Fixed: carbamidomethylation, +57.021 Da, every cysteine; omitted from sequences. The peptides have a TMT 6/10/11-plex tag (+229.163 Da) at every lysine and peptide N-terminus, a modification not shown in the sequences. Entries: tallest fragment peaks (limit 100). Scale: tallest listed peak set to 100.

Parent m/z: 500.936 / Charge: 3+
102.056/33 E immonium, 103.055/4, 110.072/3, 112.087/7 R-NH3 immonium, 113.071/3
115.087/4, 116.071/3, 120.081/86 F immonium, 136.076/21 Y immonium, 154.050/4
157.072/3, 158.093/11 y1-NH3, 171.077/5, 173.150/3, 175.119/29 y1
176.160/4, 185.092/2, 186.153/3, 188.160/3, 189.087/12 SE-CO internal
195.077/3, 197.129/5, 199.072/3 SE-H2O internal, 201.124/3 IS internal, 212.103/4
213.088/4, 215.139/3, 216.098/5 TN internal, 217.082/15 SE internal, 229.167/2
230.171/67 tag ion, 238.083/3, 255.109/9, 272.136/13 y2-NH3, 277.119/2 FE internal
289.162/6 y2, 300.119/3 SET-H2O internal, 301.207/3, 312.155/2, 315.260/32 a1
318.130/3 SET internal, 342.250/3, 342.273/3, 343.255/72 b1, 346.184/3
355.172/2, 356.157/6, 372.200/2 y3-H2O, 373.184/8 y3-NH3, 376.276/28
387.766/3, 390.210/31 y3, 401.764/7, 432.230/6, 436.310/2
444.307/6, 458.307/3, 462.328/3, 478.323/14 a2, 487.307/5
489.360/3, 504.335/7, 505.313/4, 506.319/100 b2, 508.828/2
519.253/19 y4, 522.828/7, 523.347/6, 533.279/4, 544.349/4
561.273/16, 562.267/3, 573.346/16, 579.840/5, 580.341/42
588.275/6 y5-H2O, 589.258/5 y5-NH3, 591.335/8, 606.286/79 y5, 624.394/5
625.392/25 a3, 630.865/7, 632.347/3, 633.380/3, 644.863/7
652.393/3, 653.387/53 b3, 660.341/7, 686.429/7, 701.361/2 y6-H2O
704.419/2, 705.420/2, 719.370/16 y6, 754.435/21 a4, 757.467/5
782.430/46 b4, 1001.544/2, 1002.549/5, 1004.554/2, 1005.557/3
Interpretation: IYFEISETNR
Assignment confidence: very high, 99%
Modified residues: only the fixed ones; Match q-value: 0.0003; Source protein: Ryanodine receptor 1 (Ryr1, E9PZQ0); Protein's organism: Mus musculus; Neutral mass: 1499.786 Da; Stretches of unproven order: none

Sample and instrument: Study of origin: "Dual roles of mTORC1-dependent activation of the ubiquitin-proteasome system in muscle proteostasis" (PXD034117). Sample origin: Mus musculus. Digestion was done with trypsin. Instrument: Q Exactive HF.